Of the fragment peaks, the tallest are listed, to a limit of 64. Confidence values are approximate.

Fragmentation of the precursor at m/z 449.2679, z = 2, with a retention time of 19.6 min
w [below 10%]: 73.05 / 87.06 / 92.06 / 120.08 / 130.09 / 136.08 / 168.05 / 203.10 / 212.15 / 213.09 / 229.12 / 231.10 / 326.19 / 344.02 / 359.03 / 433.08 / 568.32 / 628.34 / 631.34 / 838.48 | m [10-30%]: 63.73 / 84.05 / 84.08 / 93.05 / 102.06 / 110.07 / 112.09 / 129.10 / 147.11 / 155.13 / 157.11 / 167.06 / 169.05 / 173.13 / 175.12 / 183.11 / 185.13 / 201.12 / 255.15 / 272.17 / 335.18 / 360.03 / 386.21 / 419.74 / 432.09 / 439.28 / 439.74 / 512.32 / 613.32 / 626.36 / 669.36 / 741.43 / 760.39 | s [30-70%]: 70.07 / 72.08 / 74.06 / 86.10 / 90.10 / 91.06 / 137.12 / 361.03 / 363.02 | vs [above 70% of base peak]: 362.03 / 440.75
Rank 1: RLIENPR
Assignment confidence: firm, 99%
PTMs: none
Theoretical neutral mass: 896.5192 Da
Precursor error: +2.3 ppm
Cleavages seen: 5 of 6
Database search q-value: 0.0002
Protein match: T-complex protein 1 subunit gamma (CCT3, P48605)
Location: 233-239
Species: Drosophila melanogaster
Fragment annotation: immonium P 70.07 | immonium E-18 84.05 | immonium L/I 86.10 | immonium N 87.06 | immonium E 102.06 | immonium R-17 112.09 | y(1)-18 157.11 | y(1) 175.12 | y(2)-17 255.15 | y(2) 272.17 | y(3) 386.21 | prec-17^2+ 440.75 | b(4) 512.32 | b(5) 626.36 | y(5) 628.34 | y(6) 741.43

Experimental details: Sample from Drosophila melanogaster. Conditions of this sample: strain: S2R+; material: cells; silac mix: Hakai knockdown (heavy) vs lacZ control knockdown (light), forward. Digestion enzyme: trypsin. How were the spectra acquired? On Q Exactive Plus, using HCD.